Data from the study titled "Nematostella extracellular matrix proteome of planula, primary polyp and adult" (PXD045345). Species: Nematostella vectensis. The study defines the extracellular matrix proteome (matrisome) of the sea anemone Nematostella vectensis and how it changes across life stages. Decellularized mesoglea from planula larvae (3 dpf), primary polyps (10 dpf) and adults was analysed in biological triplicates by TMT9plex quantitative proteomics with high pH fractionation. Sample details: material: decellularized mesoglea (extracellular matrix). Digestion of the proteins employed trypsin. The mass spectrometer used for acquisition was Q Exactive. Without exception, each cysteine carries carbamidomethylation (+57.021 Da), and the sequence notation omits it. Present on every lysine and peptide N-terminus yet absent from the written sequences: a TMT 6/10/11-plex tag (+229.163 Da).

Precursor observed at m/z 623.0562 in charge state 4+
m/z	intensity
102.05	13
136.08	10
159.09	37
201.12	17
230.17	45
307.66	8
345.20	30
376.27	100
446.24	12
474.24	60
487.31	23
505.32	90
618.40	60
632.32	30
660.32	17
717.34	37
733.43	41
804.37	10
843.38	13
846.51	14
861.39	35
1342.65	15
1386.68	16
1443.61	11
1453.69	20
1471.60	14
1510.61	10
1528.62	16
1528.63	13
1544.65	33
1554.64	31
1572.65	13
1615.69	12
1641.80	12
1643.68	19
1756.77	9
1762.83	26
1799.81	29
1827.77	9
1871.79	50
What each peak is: y_1 (376.27); y_2 (505.32); b_2 (474.24); y_3 (618.40); b_15 (1871.79); whole tag (230.17); y_4 (733.43); b_4 (717.34); immonium W (159.09); b_6 (861.39); a_12 (1544.65); b_12-H2O (1554.64); a_3 (632.32); b_1 (345.20); y_2-H2O (487.31); b_13 (1643.68); b_3 (660.32); y_5 (846.51); b_11 (1471.60); b_12 (1572.65); immonium E (102.05); b_6-H2O (843.38); a_13 (1615.69); a_2 (446.24); a_11 (1443.61); b_5 (804.37); b_14 (1756.77)
Top hit: DEWGSGLEAMQTALDLEK and a potassium ion in place of a proton (+37.956 Da), position not fixed by the fragments
ID confidence: 90%
Protein match: Ferritin (NEMVEDRAFT_v1g191126, A7SLM6); Protein's organism: Nematostella vectensis; Precursor neutral mass: 2488.196 Da